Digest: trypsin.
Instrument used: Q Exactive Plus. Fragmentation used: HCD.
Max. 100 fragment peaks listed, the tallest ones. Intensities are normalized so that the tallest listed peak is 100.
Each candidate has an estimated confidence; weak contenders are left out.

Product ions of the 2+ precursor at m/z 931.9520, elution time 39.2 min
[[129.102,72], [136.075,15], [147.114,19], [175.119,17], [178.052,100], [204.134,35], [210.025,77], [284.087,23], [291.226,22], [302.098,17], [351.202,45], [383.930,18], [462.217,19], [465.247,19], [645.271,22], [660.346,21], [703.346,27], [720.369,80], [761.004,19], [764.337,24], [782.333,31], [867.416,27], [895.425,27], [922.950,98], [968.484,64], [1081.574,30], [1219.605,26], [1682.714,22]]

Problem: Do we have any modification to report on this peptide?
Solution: The answer is no.

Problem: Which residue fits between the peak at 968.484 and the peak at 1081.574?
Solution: The spacing comes out at 113.090. That corresponds to leucine or isoleucine (L/I), residue mass 113.084.

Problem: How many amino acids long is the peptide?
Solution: It has 17 residues.

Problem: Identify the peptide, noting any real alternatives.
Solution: EGDEITHIFTPASNFGK
Assignment confidence: 99%

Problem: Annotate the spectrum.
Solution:
- 922.950: p-H2O++
- 720.369: y7
- 129.102: y1-H2O
- 968.484: y9
- 351.202: y3
- 204.134: y2
- 782.333: b7
- 1081.574: y10
- 703.346: y7-NH3
- 867.416: y16++
- 895.425: b8
- 284.087: b3-H2O
- 645.271: b6
- 660.346: y12++
- 147.114: y1
- 465.247: y4
- 302.098: b3

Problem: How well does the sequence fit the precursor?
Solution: Since the calculated m/z is 931.9496, the error works out to +2.6 ppm.

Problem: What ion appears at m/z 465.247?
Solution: Peak m/z 465.247 -> y4: the last 4 residues (NFGK), charge 1+.